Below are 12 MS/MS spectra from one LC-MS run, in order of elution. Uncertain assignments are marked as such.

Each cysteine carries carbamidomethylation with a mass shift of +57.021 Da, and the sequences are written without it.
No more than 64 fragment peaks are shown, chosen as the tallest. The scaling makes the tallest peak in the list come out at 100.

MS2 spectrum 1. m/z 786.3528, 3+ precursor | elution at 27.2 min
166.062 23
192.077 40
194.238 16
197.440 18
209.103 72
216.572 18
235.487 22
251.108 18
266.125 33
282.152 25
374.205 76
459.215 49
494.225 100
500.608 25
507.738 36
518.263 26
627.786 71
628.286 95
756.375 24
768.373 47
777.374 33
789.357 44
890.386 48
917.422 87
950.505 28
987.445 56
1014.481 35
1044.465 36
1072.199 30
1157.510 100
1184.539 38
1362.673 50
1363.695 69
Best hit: no reliable match

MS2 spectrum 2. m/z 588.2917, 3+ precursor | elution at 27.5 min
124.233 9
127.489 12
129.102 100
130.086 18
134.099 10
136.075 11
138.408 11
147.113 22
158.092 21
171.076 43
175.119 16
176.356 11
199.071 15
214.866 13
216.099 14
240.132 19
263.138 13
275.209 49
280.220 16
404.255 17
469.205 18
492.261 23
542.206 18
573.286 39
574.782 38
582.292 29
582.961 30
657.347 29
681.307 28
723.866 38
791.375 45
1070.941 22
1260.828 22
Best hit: QSTSTLHQEEAFEKK
Est. probability: 0.90
Lower-ranked matches: n/a
Mass error: -0.0 ppm
Peaks accounted for:
ion	m/z
y1-H2O	129.102
y1-NH3	130.086
y1	147.113
b2-NH3	199.071
b2	216.099
y2	275.209
y3	404.255
y9++	573.286
prec-H2O+++	582.292
y12++	723.866

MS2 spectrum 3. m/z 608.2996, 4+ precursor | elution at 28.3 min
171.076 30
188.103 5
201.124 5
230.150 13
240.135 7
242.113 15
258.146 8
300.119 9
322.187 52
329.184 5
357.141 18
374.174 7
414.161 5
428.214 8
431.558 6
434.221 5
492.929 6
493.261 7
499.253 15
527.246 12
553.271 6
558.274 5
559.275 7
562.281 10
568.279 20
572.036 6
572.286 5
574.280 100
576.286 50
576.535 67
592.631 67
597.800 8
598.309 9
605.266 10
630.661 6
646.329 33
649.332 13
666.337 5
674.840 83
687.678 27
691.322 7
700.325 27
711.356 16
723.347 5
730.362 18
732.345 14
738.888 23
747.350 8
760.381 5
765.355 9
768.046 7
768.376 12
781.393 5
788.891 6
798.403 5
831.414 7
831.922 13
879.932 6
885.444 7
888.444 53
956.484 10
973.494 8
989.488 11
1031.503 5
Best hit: unidentified

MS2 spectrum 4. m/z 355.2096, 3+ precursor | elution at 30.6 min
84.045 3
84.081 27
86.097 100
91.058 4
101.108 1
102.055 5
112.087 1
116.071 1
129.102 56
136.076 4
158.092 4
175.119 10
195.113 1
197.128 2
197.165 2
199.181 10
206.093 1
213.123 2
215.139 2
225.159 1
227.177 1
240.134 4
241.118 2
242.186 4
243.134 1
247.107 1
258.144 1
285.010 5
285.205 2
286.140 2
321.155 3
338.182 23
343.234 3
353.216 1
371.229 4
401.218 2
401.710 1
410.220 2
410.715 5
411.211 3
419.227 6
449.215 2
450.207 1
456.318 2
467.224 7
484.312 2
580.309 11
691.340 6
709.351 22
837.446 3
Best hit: LIKEIEYR
Est. probability: 0.99
Lower-ranked matches: n/a
Mass error: -0.4 ppm
Peaks accounted for:
ion	m/z
imm. E-H2O	84.045
imm. K-NH3	84.081
imm. L/I	86.097
imm. K	101.108
imm. E	102.055
imm. R-NH3	112.087
imm. Y	136.076
y1-NH3	158.092
y1	175.119
a2	199.181
int(EI-CO)	215.139
b2	227.177
int(KE-H2O)	240.134
int(IK)	242.186
int(EI)	243.134
int(KE)	258.144
y2-NH3	321.155
y2	338.182
int(IKE-H2O)	353.216
int(IKE)	371.229
y6-H2O++	410.220
y6-NH3++	410.715
y6++	419.227
y3-H2O	449.215
a4	456.318
y3	467.224
b4	484.312
y4	580.309
y5-H2O	691.340
y5	709.351
y6	837.446

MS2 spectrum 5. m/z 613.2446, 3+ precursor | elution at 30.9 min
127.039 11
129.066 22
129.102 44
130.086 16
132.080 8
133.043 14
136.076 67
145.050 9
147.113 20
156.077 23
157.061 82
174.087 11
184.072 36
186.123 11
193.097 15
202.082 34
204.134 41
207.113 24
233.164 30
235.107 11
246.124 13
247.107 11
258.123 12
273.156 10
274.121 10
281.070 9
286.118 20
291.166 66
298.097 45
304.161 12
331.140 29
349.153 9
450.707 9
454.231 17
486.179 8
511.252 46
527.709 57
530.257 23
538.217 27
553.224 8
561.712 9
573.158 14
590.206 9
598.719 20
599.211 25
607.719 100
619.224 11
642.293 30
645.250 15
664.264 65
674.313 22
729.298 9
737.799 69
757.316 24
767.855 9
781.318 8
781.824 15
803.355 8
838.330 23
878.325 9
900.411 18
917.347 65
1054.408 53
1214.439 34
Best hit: no peptide assigned

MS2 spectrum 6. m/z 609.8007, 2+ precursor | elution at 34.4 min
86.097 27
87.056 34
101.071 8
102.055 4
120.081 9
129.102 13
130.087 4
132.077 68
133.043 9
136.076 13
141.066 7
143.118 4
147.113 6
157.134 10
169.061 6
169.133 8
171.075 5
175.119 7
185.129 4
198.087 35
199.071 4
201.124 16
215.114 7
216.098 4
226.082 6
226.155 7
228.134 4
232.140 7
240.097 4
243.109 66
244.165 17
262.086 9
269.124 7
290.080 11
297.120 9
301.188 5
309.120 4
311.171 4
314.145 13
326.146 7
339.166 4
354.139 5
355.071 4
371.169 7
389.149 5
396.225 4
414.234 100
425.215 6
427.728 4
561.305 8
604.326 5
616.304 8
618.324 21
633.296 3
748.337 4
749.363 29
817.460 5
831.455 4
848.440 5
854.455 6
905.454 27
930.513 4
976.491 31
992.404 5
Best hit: unassigned

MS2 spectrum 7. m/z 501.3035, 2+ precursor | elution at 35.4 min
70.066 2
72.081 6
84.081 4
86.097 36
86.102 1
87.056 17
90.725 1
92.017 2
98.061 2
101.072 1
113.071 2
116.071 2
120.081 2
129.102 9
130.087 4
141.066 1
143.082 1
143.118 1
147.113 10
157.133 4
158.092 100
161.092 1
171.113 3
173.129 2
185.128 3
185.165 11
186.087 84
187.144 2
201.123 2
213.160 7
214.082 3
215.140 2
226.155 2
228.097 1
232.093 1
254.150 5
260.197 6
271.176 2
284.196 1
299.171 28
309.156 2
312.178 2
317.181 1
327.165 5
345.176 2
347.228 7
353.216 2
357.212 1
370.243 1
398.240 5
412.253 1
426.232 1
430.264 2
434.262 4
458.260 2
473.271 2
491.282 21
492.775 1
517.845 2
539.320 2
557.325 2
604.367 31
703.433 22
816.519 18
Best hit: not identified

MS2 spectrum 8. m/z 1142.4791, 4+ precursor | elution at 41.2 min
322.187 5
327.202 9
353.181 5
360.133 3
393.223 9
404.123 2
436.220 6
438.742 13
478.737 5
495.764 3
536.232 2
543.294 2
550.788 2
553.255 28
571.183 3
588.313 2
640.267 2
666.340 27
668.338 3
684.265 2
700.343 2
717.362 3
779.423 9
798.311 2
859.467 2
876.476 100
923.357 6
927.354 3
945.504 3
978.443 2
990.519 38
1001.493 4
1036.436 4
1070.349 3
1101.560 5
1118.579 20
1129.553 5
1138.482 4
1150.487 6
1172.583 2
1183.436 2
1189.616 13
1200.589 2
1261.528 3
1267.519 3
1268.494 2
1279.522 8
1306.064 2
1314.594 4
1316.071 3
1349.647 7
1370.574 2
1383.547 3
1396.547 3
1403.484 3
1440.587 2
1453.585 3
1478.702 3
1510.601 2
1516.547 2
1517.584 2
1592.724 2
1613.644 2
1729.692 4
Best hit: no peptide assigned

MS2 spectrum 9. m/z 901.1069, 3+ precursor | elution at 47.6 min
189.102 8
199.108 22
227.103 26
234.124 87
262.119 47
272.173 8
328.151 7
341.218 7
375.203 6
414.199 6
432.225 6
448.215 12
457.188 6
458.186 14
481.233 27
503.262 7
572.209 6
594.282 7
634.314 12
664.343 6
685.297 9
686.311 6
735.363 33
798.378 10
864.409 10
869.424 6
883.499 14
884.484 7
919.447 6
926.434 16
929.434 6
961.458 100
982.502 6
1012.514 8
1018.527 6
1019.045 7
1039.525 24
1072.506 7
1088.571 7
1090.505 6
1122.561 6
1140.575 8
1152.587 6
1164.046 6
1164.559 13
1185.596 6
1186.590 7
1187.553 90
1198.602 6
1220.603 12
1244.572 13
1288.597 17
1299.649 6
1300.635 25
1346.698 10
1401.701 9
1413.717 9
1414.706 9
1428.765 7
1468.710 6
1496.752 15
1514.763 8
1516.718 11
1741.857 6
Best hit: not identified

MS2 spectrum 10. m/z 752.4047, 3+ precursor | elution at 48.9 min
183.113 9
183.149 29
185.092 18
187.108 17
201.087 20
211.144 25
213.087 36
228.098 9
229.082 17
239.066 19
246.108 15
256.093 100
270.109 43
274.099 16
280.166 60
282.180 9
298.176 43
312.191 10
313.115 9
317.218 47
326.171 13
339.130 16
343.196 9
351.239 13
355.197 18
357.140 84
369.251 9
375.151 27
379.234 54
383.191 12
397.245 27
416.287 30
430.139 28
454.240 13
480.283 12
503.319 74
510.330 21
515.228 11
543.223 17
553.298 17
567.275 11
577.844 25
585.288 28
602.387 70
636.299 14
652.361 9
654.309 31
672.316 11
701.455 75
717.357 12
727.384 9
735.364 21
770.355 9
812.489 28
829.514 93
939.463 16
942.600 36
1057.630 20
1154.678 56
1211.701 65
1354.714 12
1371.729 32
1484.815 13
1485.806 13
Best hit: IPSDTRGSVNNGDLLNLTQLK
Est. probability: 0.90
Lower-ranked matches: n/a
Mass error: +0.2 ppm
Peaks accounted for:
ion	m/z
a2	183.149
b2	211.144
b3-H2O	280.166
b3	298.176
int(LTQ)	343.196
y5	602.387
y7-NH3	812.489
y7	829.514
y8	942.600
y9	1057.630

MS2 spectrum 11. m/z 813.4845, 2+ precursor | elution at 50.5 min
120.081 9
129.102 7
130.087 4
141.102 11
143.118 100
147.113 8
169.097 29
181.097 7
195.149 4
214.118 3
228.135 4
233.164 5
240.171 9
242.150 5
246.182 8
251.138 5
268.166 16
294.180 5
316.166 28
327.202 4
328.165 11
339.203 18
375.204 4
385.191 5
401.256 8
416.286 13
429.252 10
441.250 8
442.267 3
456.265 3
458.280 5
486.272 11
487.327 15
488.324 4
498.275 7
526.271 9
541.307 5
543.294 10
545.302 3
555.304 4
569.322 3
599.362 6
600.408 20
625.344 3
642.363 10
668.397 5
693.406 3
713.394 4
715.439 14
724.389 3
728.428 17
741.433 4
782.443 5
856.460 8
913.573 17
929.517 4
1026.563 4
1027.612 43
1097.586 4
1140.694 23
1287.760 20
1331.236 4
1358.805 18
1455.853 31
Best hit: KVLEENLEAIIRAK
Est. probability: 0.30
Lower-ranked matches: anything else (prob. 0.70)
Peaks accounted for:
ion	m/z
y1-H2O	129.102
y1-NH3	130.087
y1	147.113
y4	487.327
y5	600.408
b6	713.394
y8	913.573
b9	1026.563
y9	1027.612

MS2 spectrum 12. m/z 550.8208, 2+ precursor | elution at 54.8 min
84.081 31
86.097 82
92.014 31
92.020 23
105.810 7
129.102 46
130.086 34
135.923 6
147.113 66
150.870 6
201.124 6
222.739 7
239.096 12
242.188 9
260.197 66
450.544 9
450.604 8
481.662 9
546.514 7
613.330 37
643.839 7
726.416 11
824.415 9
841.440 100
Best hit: no peptide assigned

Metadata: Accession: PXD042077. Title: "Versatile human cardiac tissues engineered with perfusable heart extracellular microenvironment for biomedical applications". The analysed material came from Sus scrofa domesticus. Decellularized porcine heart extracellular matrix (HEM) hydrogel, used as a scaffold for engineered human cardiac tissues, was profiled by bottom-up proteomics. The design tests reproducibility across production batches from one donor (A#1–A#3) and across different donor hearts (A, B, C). Sample conditions: material: decellularized heart extracellular matrix hydrogel. Protease for the digest: trypsin. The mass spectrometer used was Q Exactive HF, with HCD as the fragmentation method.